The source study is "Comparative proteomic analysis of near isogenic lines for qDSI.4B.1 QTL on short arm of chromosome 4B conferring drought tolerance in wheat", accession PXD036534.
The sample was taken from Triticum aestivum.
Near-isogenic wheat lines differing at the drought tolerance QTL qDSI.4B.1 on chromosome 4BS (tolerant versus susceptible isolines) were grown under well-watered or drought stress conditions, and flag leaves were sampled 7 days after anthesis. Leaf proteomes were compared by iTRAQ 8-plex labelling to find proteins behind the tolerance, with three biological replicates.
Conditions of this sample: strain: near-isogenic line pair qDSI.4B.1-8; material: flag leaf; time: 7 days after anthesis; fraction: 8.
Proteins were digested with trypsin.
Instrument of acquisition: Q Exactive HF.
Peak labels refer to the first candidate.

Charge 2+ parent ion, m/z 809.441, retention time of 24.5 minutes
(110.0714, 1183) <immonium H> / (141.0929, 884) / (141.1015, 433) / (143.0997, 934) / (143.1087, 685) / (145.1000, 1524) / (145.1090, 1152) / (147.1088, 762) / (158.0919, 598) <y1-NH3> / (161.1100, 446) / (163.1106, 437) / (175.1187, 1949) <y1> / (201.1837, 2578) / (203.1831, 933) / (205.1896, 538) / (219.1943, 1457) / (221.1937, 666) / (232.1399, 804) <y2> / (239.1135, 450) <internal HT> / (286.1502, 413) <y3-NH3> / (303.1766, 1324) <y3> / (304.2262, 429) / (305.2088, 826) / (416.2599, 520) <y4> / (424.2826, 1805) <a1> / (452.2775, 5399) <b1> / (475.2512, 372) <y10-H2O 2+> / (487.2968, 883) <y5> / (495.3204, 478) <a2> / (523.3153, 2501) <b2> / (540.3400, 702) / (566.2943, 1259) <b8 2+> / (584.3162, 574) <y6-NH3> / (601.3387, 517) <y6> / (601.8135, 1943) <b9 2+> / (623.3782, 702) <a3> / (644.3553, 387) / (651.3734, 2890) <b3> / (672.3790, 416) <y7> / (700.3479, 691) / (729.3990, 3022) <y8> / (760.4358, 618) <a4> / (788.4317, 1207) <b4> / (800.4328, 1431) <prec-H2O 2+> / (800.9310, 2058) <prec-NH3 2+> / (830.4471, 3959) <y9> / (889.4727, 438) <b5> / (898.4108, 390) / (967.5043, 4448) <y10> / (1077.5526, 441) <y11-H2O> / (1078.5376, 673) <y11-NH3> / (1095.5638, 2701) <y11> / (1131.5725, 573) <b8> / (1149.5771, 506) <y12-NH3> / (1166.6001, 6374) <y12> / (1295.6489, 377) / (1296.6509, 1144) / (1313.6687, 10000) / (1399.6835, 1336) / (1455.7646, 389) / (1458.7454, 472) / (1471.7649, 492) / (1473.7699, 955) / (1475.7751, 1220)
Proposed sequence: [iTRAQ8plex]-FAQHTGANAIAGR (99%)
Mods: an iTRAQ 8-plex tag on the N-terminus | Elemental formula: C63[13C]7H112N23[15N]O20 | Matched intensity: 63% | Cleavages seen: 12 of 12 | Observed mass: 1616.867 Da | Order not fixed by the main ion series: none